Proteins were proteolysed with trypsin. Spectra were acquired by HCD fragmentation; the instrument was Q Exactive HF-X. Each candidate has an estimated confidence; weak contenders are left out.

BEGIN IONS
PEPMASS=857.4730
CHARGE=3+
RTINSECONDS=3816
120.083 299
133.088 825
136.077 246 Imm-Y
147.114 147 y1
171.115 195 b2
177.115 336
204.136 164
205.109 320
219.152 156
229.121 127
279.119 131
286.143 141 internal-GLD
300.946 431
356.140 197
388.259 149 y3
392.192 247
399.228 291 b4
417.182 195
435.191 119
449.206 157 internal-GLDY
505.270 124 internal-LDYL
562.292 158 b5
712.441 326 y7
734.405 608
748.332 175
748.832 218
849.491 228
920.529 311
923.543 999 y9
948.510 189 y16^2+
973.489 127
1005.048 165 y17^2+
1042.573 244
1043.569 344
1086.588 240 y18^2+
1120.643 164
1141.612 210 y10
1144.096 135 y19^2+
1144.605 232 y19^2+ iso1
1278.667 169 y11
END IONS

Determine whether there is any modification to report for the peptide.
Yes, record dioxidation on W13.

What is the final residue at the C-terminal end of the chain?
Lysine, symbol K.

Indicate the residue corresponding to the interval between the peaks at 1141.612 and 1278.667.
The step is 137.055; histidine (H) has residue mass 137.059 and matches it.

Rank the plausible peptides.
LGLDYLDLYLIHW[Dioxidation]PNPAGVQIK, 0.90

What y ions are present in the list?
y1, y3, y7, y9, y10, y11, y16, y17, y18 and y19.

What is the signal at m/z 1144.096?
mz=1144.096; ion=y19^2+; description=the last 19 residues (DYLDLYLIHWPNPAGVQIK), charge 2+

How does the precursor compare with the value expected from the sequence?
m/z (calc) = 857.4600; error = +15.2 ppm.